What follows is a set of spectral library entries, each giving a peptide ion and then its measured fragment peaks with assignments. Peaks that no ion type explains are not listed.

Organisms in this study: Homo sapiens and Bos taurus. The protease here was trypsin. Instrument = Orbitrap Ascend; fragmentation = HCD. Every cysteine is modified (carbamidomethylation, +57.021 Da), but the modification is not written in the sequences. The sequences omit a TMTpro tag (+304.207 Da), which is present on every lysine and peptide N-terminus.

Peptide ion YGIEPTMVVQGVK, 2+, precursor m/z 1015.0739
305.210[43%] [tag ion]
451.314[100%] [y1]
468.270[28%] [b1]
607.413[48%] [y3]
638.368[33%] [b3]
767.420[64%] [b4]
834.538[22%] [y5]
1006.550[63%] [parent-NH3++]
1391.762[24%] [y10]
1561.881[21%] [y12]
Probability correct: 0.99

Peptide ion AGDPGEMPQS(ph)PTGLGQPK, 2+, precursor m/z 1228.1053
305.212[10%] [tag ion]
348.253[6%] [a1]
376.248[11%] [b1]
433.270[5%] [b2]
451.316[7%] [y1]
548.296[100%] [b3]
548.369[92%] [y2]
658.415[4%] [y3-H2O]
659.400[5%] [y3-NH3]
676.425[4%] [y3]
702.366[5%] [b5]
733.447[21%] [y4]
803.417[6%] [a6]
831.409[31%] [b6]
903.549[10%] [y6]
905.466[4%] [y15-H3PO4++]
934.459[7%] [a7]
962.449[47%] [b7]
1101.648[37%] [y8]
1170.679[11%] [y9-H3PO4]
1179.116[78%] [parent-H3PO4++]
1187.561[10%] [b9]
1219.092[4%] [parent-H2O++]
1256.576[25%] [b10-H3PO4]
1395.775[20%] [y11-H3PO4]
1493.754[12%] [y11]
1624.783[6%] [y12]
1809.918[29%] [y15-H3PO4]
1907.899[13%] [y15]
Probability correct: 0.99